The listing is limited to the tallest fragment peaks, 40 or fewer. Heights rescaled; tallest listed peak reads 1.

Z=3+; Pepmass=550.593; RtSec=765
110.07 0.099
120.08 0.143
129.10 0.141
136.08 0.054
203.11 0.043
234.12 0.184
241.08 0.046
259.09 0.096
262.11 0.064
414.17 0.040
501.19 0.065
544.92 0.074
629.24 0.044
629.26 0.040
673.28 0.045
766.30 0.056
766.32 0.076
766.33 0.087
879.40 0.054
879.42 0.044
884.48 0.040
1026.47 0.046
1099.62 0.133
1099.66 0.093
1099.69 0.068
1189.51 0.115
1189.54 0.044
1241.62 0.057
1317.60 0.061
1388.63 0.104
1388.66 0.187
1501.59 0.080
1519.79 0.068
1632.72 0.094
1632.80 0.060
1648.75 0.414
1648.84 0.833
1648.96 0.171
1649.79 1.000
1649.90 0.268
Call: NFAKYFLHQSHEE, probability 0.99
PTMs: none | Molecular formula: C76H104N20O22 | Explained intensity: 23% | Cleavages seen: 9 of 12 | Protein match: Ferritin heavy chain (FTH1, P02794) | Protein's organism: Homo sapiens | Neutral mass: 1648.757 Da
Peak assignments:
* 414.17 = y3
* 501.19 = y4
* 629.26 = y5
* 766.32 = y6
* 879.40 = y7
* 1026.47 = y8
* 1189.51 = y9
* 1317.60 = y10
* 1388.66 = y11
* 262.11 = b2
* 884.48 = b7
* 259.09 = y2-18
* 544.92 = parent-17^3+
* 110.07 = immonium H
* 120.08 = immonium F
* 136.08 = immonium Y

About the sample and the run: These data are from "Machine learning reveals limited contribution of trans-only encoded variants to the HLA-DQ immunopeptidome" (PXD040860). The biological material was derived from Homo sapiens. Sample conditions: run type: fraction series; strain: IHW09072; material: HLA-homozygous B lymphoblastoid cells; medium: RPMI with 15% fetal bovine serum and sodium pyruvate; extract: HLA-DQ-bound peptides (SPVL3 antibody affinity eluate); fraction: RP-HPLC fraction 21. The experiment did not involve protease digestion of the sample. Note that the instrument was TripleTOF 5600.